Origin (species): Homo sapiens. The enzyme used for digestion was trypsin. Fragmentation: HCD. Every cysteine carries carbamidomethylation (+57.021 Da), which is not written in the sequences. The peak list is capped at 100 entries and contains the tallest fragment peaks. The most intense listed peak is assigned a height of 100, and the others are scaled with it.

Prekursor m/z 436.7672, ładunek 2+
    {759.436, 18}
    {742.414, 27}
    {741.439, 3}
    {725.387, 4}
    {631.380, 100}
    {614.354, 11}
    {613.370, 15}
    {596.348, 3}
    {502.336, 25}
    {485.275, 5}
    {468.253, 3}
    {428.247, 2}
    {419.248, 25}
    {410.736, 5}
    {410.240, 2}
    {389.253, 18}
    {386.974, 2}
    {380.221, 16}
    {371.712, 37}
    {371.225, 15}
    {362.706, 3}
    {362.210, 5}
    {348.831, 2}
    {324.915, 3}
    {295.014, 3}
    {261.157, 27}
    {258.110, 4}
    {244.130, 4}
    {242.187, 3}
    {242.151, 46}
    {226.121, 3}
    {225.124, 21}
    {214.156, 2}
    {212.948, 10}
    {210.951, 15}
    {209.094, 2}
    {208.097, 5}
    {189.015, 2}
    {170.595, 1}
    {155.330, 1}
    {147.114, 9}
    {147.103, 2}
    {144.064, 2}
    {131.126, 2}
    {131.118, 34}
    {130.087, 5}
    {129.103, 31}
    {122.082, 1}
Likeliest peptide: LQELKNK, probability 99%
Modified residues: none
Chemical formula: C38H69N11O12
Monoisotopic mass: 871.5127 Da
Share of listed intensity explained: 73%
Bond coverage: 6 of 6
From protein: Guanylate-binding protein 2 (GBP2, P32456)
Taxon: Homo sapiens
Labelled peaks: y5 at 631.380 | b2 at 242.151 | y6-NH3++ at 371.712 | y1-H2O at 129.103 | y6-NH3 at 742.414 | y2 at 261.157 | y4 at 502.336 | b2-NH3 at 225.124 | y3 at 389.253 | y6 at 759.436 | y6++ at 380.221 | y5-H2O at 613.370 | y5-NH3 at 614.354 | y1 at 147.114 | int. ELKN at 485.275 | y1-NH3 at 130.087 | y2-NH3 at 244.130 | int. QE at 258.110 | int. LK at 242.187 | precursor-NH3++ at 428.247 | a2 at 214.156